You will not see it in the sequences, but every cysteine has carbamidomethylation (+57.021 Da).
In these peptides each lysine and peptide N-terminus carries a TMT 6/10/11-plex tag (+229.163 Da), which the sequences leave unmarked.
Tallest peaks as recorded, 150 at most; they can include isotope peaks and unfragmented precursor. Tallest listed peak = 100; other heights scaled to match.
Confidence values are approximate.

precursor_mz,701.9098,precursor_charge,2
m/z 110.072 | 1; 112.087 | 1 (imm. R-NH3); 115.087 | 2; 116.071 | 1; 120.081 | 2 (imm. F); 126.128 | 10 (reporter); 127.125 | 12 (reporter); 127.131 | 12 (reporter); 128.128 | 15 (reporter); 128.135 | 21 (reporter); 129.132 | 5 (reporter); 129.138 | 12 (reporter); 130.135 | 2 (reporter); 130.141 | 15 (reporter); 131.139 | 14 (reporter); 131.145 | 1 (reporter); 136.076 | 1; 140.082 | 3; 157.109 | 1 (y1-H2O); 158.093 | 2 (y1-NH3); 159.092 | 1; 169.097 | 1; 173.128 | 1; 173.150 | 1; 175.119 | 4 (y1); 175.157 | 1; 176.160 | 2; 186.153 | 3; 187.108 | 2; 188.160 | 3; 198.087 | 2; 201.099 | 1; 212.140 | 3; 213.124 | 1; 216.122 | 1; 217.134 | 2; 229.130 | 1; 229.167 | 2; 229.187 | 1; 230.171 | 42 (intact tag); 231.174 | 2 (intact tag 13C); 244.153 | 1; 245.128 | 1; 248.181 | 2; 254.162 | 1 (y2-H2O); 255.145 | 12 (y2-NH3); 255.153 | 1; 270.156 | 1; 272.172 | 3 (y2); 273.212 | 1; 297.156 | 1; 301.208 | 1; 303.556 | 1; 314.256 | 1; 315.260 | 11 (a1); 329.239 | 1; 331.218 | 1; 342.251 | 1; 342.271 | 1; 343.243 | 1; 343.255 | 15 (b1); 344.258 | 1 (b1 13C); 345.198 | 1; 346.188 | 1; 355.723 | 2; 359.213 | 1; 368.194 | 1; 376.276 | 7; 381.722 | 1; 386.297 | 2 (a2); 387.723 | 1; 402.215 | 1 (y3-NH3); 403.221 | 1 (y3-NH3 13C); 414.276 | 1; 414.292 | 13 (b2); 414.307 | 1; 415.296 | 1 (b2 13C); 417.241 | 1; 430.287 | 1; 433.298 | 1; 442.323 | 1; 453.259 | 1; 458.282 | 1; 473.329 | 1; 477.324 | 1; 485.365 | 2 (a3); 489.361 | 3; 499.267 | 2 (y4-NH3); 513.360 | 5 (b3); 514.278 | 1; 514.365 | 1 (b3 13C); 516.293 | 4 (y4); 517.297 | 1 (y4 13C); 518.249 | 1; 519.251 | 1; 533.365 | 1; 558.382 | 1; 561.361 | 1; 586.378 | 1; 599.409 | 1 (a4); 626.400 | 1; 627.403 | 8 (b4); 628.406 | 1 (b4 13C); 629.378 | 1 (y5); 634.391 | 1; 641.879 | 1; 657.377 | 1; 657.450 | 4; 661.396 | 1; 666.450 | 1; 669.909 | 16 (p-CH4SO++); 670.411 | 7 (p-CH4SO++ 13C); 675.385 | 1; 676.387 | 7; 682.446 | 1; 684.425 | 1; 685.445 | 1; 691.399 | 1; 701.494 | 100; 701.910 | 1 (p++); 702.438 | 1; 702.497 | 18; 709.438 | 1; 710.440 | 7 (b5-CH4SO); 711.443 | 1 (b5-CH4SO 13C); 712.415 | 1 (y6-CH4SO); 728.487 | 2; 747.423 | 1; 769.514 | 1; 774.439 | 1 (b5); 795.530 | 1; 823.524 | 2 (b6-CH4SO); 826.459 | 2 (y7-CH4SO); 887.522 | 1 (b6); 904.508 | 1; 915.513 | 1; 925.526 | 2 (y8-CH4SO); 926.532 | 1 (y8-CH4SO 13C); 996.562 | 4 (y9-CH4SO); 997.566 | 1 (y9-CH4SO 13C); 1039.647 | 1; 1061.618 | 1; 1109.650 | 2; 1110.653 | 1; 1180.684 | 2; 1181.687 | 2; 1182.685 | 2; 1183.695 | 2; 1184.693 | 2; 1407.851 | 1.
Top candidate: LAVNM[Oxidation]IPFPR
P(correct): 99%
Modifications: oxidation on M5 | Precursor error: +3.2 ppm | Intensity explained: 57% | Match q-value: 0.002
Apparently also in the isolation window: LAFDAPALK (2+, m/z 702.44): 376.276 is y1, 489.361 is y2, 561.361 is b3, 657.450 is y4, 676.387 is b4, 728.487 is y5, 747.423 is b5, 915.513 is b7, 1061.618 is y8

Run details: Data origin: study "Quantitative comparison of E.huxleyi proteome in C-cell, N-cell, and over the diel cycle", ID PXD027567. The specimen is from Emiliania huxleyi. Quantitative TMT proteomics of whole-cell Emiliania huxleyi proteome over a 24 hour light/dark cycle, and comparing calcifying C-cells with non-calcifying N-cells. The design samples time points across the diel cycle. The protease here was trypsin. Instrument: Q Exactive HF (fragmentation by HCD).